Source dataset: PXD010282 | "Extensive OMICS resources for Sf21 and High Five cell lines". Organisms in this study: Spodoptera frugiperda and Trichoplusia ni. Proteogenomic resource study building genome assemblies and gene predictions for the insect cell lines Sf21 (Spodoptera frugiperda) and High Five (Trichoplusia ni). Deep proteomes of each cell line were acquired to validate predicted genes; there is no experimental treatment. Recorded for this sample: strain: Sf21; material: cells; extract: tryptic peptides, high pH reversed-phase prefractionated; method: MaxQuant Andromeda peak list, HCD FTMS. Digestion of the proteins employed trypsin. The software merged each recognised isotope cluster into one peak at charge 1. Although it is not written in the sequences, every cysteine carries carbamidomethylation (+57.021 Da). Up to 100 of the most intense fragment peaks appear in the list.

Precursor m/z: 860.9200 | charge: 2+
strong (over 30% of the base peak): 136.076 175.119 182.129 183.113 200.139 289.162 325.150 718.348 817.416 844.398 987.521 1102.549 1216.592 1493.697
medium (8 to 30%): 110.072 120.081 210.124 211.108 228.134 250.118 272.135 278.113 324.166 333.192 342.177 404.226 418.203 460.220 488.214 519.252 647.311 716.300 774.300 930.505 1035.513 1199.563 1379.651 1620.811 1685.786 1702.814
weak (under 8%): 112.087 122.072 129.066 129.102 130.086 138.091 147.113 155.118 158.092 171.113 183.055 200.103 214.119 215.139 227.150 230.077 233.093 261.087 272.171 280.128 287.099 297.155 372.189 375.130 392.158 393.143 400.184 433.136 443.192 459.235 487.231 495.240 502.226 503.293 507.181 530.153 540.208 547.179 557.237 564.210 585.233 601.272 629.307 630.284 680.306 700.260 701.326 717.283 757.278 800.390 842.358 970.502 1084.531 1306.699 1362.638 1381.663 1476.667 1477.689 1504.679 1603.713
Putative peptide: QVNYNDGIVAQTENR
Probability: 0.99
Other contenders: nothing close
Error: +4.5 ppm
Protein's organism: Spodoptera frugiperda
Measured neutral mass: 1719.825 Da
What each peak is: y9 (987.521), y7 (817.416), y6 (718.348), a2 (200.139), y11 (1216.592), b3-17 (325.150), y13 (1493.697), y10 (1102.549), y1 (175.119), Imm-Y (136.076), y2 (289.162), y4 (519.252), y12 (1379.651), b2 (228.134), y5 (647.311), int NY-28 (250.118), b2-18 (210.124), b3-18 (324.166), b2-17 (211.108), b3 (342.177), int NY (278.113), y8 (930.505), b4-17 (488.214), y11-17 (1199.563), b6-18 (716.300), y3 (418.203), y2-17 (272.135), b7-17 (774.300), y5-17 (630.284), y13-17 (1476.667), y7-17 (800.390), b4-18 (487.231), y10-18 (1084.531), y1-17 (158.092), int NDG (287.099), int VN (214.119), b6-17 (717.283), y6-17 (701.326), y4-17 (502.226), int NDGI (400.184), int NYN (392.158), int ND (230.077), int NYND (507.181), y12-17 (1362.638), b5-18 (601.272), y9-17 (970.502), int YND (393.143), int AQ (200.103), Imm-R-17 (112.087), int GI (171.113)